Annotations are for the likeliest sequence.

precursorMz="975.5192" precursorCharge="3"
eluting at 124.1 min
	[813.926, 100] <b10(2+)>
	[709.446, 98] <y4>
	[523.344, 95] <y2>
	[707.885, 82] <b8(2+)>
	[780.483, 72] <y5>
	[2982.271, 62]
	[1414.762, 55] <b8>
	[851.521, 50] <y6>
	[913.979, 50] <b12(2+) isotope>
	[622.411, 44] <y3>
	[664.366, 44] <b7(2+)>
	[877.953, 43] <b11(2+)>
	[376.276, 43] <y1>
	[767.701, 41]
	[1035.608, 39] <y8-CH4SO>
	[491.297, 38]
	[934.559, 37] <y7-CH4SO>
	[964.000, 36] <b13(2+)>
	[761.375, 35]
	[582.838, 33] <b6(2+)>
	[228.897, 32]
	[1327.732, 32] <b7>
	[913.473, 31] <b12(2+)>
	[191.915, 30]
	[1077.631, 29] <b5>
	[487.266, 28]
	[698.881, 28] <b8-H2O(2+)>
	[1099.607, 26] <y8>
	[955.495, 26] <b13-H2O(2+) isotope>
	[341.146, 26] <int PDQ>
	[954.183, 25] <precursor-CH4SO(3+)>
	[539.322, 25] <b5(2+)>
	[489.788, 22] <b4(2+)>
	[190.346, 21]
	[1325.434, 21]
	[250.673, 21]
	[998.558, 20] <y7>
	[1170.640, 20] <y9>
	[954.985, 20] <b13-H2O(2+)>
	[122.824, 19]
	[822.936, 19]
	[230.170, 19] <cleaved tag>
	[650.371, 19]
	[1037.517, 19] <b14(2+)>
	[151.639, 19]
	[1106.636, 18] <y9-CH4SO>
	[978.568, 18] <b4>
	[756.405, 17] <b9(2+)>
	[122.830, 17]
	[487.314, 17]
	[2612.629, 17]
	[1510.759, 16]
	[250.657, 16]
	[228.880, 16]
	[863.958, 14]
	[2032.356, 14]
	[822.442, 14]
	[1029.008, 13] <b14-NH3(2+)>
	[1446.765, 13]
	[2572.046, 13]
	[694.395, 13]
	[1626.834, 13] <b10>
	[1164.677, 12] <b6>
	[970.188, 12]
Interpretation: [TMT6plex]-DK[TMT6plex]FEVSYSPDQATM[Oxidation]AASVFK[TMT6plex]
Match probability: 99%
Modifications: a TMT 6/10/11-plex tag on the N-terminus, a TMT 6/10/11-plex tag on K2, oxidation on M14 and a TMT 6/10/11-plex tag on K20; Formula: C123[13C]12H209N26[15N]3O40S; Mass error: +3.8 ppm; Explained intensity: 70%; Bond coverage: 16 of 19

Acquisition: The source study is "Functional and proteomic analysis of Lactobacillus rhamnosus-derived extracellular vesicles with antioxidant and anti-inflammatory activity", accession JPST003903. The biological material was derived from Lacticaseibacillus rhamnosus. Sample details: strain: BS-Pro-8 (KCTC 15876BP); material: bacterial vesicles (extracellular vesicles and cell-derived vesicles, pooled); method: TMT 6-plex, nano-LC C18, Orbitrap Exploris 480; tmt channels: extracellular vesicles and cell-derived vesicles. The digestion used trypsin. Tandem mass spectra were obtained by HCD.